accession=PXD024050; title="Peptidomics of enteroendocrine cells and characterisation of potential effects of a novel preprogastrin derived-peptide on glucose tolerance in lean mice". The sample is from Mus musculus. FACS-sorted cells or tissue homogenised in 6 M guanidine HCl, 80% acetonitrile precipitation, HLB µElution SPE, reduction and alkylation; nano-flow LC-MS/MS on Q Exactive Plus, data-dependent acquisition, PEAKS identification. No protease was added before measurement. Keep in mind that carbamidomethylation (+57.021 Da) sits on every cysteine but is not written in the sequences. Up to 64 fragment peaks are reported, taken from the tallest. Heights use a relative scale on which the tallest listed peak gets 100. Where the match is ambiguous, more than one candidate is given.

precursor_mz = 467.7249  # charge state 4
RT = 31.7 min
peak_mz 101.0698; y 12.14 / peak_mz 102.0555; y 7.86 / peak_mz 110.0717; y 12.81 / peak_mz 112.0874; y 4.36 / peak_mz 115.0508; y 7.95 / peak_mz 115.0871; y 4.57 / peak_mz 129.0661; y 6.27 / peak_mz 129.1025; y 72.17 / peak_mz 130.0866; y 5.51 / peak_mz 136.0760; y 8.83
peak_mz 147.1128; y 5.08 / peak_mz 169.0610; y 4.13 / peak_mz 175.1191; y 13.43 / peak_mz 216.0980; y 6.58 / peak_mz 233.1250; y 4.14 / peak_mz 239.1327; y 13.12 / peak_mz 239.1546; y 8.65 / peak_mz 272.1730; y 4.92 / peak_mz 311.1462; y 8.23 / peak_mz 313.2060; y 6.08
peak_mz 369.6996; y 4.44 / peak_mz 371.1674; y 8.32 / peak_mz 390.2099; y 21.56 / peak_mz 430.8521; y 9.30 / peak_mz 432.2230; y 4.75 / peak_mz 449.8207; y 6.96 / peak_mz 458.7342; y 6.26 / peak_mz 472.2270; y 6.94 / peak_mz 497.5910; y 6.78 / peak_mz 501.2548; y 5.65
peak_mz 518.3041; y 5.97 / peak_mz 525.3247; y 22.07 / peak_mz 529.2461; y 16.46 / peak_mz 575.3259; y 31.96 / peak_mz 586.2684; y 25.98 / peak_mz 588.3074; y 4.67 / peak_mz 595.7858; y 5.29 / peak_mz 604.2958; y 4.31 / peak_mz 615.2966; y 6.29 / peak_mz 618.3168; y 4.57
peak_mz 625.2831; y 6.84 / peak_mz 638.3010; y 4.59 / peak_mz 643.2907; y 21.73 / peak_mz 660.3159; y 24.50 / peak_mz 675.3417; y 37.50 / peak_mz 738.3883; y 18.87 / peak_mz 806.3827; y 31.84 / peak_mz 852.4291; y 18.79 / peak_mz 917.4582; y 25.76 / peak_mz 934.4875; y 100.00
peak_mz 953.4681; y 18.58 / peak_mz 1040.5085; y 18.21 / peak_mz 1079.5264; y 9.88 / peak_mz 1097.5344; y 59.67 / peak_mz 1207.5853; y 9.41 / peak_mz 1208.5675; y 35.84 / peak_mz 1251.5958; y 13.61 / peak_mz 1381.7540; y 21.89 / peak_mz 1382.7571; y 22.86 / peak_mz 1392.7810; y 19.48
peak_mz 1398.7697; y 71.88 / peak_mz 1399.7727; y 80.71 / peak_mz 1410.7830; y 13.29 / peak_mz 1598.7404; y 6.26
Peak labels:
mz,ion
175.1191,y1
390.2099,y3
518.3041,y4
575.3259,y5
738.3883,y6
369.6996,y6++
852.4291,y7
1040.5085,y9
1097.5344,y10
472.2270,b5
529.2461,b6
586.2684,b7
643.2907,b8
1079.5264,y10-H2O
1207.5853,y11-H2O
1208.5675,y11-NH3
311.1462,b3-NH3
625.2831,b8-H2O
501.2548,a6
615.2966,a8
101.0698,immonium Q
112.0874,immonium R-NH3
136.0760,immonium Y
Leading candidate: GNRGSGGGQGSTNYGKSQR [very strong]
PTMs: none
Chemical formula: C72H118N30O29
Precursor error: +1.3 ppm
Intensity explained: 33%
Backbone bonds with an ion: 12 of 18
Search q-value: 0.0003
Protein: Heterogeneous nuclear ribonucleoprotein A/B (Hnrnpab, Q99020)
Protein positions: 256-274
Taxon: Mus musculus
Order not fixed by the main ion series: G1-S5, S11-T12, S17-Q18